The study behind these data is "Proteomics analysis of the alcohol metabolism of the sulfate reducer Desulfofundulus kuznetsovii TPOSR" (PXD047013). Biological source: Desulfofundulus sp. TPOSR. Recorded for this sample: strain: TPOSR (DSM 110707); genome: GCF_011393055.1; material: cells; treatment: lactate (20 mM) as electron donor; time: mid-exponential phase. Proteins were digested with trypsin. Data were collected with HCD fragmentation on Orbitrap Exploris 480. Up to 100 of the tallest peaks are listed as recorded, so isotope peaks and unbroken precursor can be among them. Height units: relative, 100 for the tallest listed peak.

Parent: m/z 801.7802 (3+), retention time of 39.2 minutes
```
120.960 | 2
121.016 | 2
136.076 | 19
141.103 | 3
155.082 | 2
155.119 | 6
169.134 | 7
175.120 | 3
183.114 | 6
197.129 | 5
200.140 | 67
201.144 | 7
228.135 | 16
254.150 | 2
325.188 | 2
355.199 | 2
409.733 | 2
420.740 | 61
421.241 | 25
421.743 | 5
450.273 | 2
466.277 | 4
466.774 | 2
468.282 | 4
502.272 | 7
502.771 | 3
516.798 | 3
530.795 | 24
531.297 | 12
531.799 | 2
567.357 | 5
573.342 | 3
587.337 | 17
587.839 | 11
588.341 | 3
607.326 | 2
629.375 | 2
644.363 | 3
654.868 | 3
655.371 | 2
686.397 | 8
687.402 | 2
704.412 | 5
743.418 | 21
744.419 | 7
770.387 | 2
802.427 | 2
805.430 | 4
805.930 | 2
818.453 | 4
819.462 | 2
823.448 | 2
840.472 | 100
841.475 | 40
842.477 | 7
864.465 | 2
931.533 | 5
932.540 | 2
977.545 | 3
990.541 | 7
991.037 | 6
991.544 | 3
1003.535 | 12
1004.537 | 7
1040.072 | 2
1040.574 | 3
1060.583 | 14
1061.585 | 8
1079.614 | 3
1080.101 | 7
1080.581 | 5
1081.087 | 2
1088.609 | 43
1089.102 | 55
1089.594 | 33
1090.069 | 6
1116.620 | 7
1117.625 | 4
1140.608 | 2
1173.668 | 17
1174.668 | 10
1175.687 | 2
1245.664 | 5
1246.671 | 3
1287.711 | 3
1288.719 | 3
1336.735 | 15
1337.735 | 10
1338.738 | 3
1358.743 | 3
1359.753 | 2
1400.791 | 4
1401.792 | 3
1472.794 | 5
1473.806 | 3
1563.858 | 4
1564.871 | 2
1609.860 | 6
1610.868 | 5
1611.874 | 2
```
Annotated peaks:
- y1, 175.120
- y6, 629.375
- y7, 686.397
- y8, 743.418
- y9, 840.472
- y9(2+), 420.740
- y10, 1003.535
- y10(2+), 502.272
- y11, 1116.620
- y12, 1245.664
- y13, 1358.743
- y14, 1472.794
- y15, 1609.860
- y15(2+), 805.430
- y19(2+), 990.541
- y20(2+), 1040.072
- y21(2+), 1088.609
- b2, 228.135
- b3, 325.188
- b9, 931.533
- b9(2+), 466.277
- b12, 1287.711
- b12(2+), 644.363
- b13, 1400.791
- b14, 1563.858
- y9-NH3, 823.448
- a2, 200.140
- int(PG), 155.082
- int(PV-CO), 169.134
- int(PV), 197.129
- int(PVG), 254.150
- int(PVGT), 355.199
- int(PVGTL), 468.282
- immonium Y, 136.076
- a2+i, 201.144
- y9(2+)+i, 421.241
- y9(2+)+2i, 421.743
- b9(2+)+i, 466.774
- y10(2+)+i, 502.771
- y7+i, 687.402
- y8+i, 744.419
- y15(2+)+i, 805.930
- y9+i, 841.475
- y9+2i, 842.477
- b9+i, 932.540
- y19(2+)+i, 991.037
- y19(2+)+2i, 991.544
- y10+i, 1004.537
- y20(2+)+i, 1040.574
- y21(2+)+i, 1089.102
- y11+i, 1117.625
- y12+i, 1246.671
- b12+i, 1288.719
- y13+i, 1359.753
- b13+i, 1401.792
- y14+i, 1473.806
- b14+i, 1564.871
- y15+i, 1610.868
- y15+2i, 1611.874
Best candidate: NIPVGTLVHNLELYPGGGGQLVR (high)
Formula: C108H175N31O31
Calculated monoisotopic mass: 2402.3070 Da
Error: +4.9 ppm
Intensity explained: 71%
Cleavages seen: 14 of 22
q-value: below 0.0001
From protein: Large ribosomal subunit protein uL2 (rplB, A0A1M6G831)
Residues the ladder does not order: N1-I2, G5-V8, G18-V22